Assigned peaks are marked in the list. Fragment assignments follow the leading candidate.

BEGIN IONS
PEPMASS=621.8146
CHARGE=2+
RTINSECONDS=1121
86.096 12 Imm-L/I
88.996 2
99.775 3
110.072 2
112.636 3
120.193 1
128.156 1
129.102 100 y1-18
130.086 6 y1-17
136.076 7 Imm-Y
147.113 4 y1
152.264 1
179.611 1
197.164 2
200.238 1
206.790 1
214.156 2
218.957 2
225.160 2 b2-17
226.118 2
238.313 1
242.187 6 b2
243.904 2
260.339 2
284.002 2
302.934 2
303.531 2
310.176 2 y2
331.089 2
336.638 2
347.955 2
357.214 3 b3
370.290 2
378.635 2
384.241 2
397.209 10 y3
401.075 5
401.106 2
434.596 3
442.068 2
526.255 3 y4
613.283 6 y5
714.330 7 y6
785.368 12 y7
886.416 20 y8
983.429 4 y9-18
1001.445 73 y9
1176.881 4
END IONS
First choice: LKDTATSESYK (0.99)
Modified residues: none
Backbone bonds with an ion: 9 of 10
Protein match: Reticulocalbin-3 (A0A3Q0KPD3)
Location: 141-151

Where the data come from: Sample: Schistosoma mansoni. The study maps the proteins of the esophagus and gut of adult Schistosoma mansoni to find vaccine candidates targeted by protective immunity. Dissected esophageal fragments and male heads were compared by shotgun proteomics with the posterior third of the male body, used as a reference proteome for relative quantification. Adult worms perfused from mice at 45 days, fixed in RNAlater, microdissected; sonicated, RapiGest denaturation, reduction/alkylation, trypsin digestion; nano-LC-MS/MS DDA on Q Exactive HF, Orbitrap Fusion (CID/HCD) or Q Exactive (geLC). Experimental condition: material: esophageal fragment; time: adult, 45 days after mouse infection. Digestion protease: trypsin.